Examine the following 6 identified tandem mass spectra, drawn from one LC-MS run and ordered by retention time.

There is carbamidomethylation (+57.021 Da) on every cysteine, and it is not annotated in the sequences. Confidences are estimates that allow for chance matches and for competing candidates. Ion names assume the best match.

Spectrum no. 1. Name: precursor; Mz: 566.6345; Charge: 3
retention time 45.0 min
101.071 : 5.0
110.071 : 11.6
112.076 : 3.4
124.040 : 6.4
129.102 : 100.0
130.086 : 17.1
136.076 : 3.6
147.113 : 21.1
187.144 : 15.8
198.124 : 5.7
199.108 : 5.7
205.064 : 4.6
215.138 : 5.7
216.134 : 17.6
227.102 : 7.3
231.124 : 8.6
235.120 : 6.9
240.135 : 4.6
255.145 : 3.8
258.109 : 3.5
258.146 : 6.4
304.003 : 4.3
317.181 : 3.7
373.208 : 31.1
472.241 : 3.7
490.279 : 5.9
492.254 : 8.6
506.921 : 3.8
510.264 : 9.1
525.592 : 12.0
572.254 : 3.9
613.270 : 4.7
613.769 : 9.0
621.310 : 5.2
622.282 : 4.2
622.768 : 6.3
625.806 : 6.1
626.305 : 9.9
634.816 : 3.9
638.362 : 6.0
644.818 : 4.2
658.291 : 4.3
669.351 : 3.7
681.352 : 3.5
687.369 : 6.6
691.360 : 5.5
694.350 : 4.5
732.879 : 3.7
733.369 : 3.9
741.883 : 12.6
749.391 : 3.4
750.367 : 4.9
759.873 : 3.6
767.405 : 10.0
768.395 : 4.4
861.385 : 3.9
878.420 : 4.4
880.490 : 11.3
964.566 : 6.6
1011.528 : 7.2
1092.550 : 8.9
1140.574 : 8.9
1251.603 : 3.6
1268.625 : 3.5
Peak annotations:
101.07: Imm-Q
110.07: Imm-H
129.10: y1-H2O
130.09: y1-NH3
147.11: y1
187.14: int TL-CO
198.12: b2-H2O
199.11: b2-NH3
215.14: int TL
216.13: b2
227.10: int PE
235.12: int HP
258.11: int QE
258.15: y2-H2O
317.18: b3
373.21: y3
472.24: int TLQE
492.25: y4-H2O
510.26: y4
626.31: y10-NH3++
634.82: y10++
638.36: y5
669.35: b6-H2O
687.37: b6
691.36: y11++
732.88: y12-H2O++
733.37: y12-NH3++
741.88: y12++
749.39: y6-H2O
767.41: y6
880.49: y7
1011.53: y8
1140.57: y9
1251.60: y10-NH3
1268.63: y10
ID: SKTLQEMLEKHPEK - confident, 99%
Mass error: -0.1 ppm
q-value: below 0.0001
From protein: Large ribosomal subunit protein uL13 (rplM, A0AAI8QGS1)
Location: 87-100
Taxon: Helicobacter cinaedi

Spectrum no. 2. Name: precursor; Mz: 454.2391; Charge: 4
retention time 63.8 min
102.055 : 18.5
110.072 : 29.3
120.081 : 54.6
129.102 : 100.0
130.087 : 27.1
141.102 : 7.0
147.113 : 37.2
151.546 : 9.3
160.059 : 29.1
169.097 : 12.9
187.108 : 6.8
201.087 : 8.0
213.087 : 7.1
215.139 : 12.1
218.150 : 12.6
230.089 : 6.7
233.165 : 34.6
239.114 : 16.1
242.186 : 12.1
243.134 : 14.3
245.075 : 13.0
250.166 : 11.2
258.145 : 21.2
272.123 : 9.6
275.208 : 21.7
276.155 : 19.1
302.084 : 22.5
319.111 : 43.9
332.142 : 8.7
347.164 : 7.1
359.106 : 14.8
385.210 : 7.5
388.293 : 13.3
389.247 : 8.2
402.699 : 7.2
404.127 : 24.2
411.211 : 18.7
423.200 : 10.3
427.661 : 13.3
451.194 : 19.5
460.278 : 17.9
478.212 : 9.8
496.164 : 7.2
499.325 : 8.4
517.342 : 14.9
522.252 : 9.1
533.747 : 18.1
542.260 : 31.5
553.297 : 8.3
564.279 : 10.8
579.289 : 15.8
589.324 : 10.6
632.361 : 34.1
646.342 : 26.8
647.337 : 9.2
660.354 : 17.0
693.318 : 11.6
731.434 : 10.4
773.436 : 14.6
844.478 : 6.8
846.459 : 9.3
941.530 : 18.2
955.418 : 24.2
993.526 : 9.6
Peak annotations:
102.06: Imm-E
110.07: Imm-H
120.08: Imm-F
129.10: y1-H2O
130.09: y1-NH3
147.11: y1
250.17: y4-H2O++
275.21: y2
388.29: y3
402.70: b7-NH3++
411.21: b7++
451.19: int PDTH
499.33: y4-H2O
517.34: y4
533.75: b9-NH3++
542.26: b9++
564.28: int PDTHL
579.29: b5
632.36: y5
693.32: int PDTHLE
731.43: y6
846.46: y7
993.53: y8
ID: KPDTHLEFDVDELKK - confident, 99%
Mass error: +0.8 ppm
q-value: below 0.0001
From protein: Arginine--tRNA ligase (argS, A0ABN0B8T1)
Location: 391-405
Taxon: Helicobacter cinaedi

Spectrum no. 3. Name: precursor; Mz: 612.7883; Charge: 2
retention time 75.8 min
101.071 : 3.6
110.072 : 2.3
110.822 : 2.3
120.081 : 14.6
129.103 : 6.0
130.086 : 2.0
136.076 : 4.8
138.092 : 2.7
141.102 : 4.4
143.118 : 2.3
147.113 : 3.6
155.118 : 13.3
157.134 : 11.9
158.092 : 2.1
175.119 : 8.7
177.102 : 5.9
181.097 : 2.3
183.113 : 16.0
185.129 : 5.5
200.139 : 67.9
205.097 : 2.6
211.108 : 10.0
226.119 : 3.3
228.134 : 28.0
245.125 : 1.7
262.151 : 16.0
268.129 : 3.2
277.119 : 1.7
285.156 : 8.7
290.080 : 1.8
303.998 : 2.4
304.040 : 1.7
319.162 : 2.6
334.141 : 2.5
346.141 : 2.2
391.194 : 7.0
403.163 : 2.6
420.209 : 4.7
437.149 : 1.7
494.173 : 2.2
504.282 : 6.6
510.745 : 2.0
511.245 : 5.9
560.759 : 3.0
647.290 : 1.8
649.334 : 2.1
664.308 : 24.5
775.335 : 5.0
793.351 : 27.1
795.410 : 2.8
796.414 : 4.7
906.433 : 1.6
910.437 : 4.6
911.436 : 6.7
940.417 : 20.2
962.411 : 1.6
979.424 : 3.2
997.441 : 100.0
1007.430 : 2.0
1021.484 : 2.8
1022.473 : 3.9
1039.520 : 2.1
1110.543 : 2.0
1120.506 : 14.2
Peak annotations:
120.08: Imm-F
158.09: y1-NH3
175.12: y1
177.10: int GF-CO
200.14: a2
205.10: int GF
211.11: b2-NH3
228.13: b2
245.13: y2-NH3
262.15: y2
268.13: b3-NH3
277.12: int FE
285.16: b3
290.08: int EC
334.14: int GFE
391.19: y3
403.16: int ECI
437.15: int FEC
494.17: int GFEC
504.28: y4
664.31: y5
775.34: y6-H2O
793.35: y6
940.42: y7
979.42: y8-H2O
997.44: y8
ID: NLGFECIESR - confident, 99%
Mass error: +1.3 ppm
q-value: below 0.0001
From protein: Coenzyme A biosynthesis bifunctional protein CoaBC (coaBC, A0AAI8QI43)
Location: 150-159
Taxon: Helicobacter cinaedi

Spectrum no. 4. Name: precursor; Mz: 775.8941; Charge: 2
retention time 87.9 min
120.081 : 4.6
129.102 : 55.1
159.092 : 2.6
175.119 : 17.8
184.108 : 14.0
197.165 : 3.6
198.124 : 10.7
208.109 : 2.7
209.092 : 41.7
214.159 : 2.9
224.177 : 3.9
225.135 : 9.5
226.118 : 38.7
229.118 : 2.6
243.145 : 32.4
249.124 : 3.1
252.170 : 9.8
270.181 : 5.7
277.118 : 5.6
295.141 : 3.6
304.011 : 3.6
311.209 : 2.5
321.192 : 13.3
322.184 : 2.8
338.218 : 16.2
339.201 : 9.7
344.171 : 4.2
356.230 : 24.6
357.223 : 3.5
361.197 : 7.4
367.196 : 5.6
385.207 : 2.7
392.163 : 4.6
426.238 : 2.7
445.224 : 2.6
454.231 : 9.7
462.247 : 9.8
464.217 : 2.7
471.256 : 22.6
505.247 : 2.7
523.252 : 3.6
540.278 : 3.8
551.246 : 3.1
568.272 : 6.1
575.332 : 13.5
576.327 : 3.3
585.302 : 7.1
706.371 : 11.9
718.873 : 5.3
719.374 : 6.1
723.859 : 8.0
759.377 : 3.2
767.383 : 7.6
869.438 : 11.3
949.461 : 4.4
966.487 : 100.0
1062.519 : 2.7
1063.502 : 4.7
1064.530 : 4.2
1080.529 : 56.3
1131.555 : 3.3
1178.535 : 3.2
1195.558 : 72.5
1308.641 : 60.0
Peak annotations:
159.09: Imm-W
175.12: y1
225.14: b2-H2O
226.12: b2-NH3
229.12: int LD
243.15: b2
338.22: b3-H2O
339.20: b3-NH3
344.17: y2-NH3
356.23: b3
361.20: y2
392.16: int PYM
445.22: y3-NH3
454.23: b4-NH3
462.25: y3
471.26: b4
505.25: int PYML
568.27: b5-NH3
575.33: y4
585.30: b5
706.37: y5
718.87: y11++
719.37: y11++ iso1
767.38: precursor-NH3++
869.44: y6
949.46: y7-NH3
966.49: y7
1062.52: y8-H2O
1063.50: y8-NH3
1080.53: y8
1178.54: y9-NH3
1195.56: y9
1308.64: y10
ID: NKLDNPYMLTWR - confident, 99%
Mass error: +1.6 ppm
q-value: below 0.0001
From protein: 3-octaprenyl-4-hydroxybenzoate decarboxylase (yigC, A0AAI8MNU3)
Location: 532-543
Taxon: Helicobacter cinaedi

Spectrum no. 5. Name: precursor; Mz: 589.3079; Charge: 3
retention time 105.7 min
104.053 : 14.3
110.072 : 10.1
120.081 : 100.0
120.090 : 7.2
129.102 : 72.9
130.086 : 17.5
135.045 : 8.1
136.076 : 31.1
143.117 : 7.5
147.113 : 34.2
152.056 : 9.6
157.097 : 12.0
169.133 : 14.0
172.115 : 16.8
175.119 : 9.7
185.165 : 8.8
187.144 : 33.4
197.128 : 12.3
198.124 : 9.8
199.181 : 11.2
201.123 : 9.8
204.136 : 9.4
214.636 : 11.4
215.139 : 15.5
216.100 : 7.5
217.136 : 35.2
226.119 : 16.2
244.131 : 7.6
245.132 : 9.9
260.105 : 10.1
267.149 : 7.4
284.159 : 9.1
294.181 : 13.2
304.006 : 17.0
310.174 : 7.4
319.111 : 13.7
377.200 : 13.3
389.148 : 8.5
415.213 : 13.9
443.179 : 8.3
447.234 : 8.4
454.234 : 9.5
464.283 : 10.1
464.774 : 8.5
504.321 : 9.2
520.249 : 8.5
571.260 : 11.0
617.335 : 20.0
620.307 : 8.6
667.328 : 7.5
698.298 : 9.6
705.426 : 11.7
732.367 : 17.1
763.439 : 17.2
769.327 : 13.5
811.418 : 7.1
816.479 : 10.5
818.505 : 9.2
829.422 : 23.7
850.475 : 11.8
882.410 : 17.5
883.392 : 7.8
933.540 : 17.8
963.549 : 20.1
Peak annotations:
104.05: Imm-M
129.10: y1-H2O
130.09: y1-NH3
136.08: Imm-Y
147.11: y1
204.14: y2
217.14: a2
245.13: b2
284.16: int SPV
454.23: y4
698.30: y6
769.33: y7
882.41: y8
ID: MLSPVIDKLAEDYSGK - fairly confident, 90%
Mass error: +2.9 ppm
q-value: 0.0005
From protein: Thioredoxin (trxA_2, A0AAI8QGS0)
Location: 35-50
Taxon: Helicobacter cinaedi

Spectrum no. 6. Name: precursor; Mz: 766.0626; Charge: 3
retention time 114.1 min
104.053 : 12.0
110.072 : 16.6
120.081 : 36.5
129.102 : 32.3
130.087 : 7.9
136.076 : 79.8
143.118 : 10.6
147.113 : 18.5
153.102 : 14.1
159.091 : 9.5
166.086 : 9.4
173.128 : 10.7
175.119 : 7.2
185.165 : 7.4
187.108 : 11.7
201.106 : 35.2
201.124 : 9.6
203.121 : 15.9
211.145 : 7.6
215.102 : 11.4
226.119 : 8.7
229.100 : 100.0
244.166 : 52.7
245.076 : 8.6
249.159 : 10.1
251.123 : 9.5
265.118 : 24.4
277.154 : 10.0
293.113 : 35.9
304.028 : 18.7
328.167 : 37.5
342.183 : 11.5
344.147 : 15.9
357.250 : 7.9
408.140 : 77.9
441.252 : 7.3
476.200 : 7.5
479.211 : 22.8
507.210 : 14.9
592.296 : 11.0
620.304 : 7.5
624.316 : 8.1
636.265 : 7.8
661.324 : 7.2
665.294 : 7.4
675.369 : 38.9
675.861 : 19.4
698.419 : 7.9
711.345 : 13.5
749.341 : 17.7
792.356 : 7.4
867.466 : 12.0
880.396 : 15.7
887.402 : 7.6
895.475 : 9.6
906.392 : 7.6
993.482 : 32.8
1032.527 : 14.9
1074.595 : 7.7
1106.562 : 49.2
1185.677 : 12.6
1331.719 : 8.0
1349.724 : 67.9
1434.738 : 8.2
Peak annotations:
104.05: Imm-M
110.07: Imm-H
129.10: y1-H2O
130.09: y1-NH3
136.08: Imm-Y
147.11: y1
244.17: y2
265.12: a2
293.11: b2
328.17: int PMV
342.18: int LPM
344.15: int EDV
357.25: y3
408.14: b3
441.25: int VLPM
479.21: a4
507.21: b4
675.37: y13++
1331.72: y13-H2O
1349.72: y13
ID: YEDVLPMVPSGGAIHEMILPK - fairly confident, 90%
Mass error: +0.7 ppm
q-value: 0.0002

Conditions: Organism(s): Helicobacter cinaedi CCUG 18818 = ATCC BAA-847. Proteome of Helicobacter cinaedi strain BAA-847 was profiled under standard culture conditions and after 24 h infection of M1-type macrophages derived from donor blood, to find proteins linked to pathogenicity and foam cell formation. Proteolytic enzyme: trypsin. Instrument | Q Exactive HF.